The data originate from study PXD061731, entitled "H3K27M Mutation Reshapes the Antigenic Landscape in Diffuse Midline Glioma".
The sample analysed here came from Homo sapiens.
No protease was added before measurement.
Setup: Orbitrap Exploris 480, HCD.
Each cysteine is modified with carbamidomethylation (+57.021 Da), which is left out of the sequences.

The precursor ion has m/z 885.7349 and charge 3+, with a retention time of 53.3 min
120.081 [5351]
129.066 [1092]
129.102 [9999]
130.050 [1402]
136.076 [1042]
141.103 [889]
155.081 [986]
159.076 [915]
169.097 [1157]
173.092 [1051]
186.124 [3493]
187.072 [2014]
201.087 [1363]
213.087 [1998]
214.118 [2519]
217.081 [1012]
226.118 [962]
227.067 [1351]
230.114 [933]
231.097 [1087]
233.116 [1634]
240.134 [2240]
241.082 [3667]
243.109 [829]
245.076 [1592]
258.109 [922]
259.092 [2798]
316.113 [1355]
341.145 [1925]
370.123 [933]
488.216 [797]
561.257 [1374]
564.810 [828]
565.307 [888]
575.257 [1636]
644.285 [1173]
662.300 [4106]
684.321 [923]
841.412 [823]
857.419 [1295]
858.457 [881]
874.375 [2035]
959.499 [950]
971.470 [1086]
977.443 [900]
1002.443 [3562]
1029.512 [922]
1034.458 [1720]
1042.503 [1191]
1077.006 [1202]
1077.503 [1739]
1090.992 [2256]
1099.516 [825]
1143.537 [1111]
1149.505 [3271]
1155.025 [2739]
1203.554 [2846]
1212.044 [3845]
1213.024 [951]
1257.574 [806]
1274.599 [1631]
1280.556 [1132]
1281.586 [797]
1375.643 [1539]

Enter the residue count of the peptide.
23 amino acid residues.

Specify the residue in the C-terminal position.
Aspartate, written D.

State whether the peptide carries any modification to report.
No, there is none to report.

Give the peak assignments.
[(233.12, "y2 +VD"), (858.46, "y7"), (959.50, "y8 +T"), (1203.55, "y10 +DE"), (1274.60, "y11 +A"), (1375.64, "y12 +T"), (173.09, "b3^2 +KES"), (561.26, "b5 +SE"), (662.30, "b6 +T"), (874.38, "b8 +PD"), (1002.44, "b9 +Q"), (1149.51, "b10 +F"), (575.26, "b10^2"), (1280.56, "b11 +M"), (977.44, "b17^2"), (1034.46, "b18^2 +N"), (1090.99, "b19^2 +L"), (1155.03, "b20^2 +Q"), (1212.04, "b21^2 +N"), (684.32, "y6-18"), (841.41, "y7-17"), (1257.57, "y11-17"), (240.13, "b2-18"), (644.29, "b6-18"), (159.08, "internal-AD-28"), (186.12, "internal-NV-28"), (187.07, "internal-AD"), (213.09, "internal-PD"), (214.12, "internal-NV"), (217.08, "internal-ES"), (227.07, "internal-DE-18"), (231.10, "internal-ET"), (243.11, "internal-QN"), (245.08, "internal-DE"), (316.11, "internal-ADE"), (341.15, "internal-PDQ"), (488.22, "internal-PDQF"), (120.08, "immonium F")]

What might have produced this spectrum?
1. KESSETPDQFMTADETRNLQNVD	near certain, 99%

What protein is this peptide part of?
CD44 antigen (CD44, P16070), residues 715 to 737.

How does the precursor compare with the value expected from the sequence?
The computed m/z is 885.7328; the error is therefore +2.4 ppm.

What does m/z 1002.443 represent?
m/z 1002.443 is b9: the first 9 residues (KESSETPDQ), charge 1+.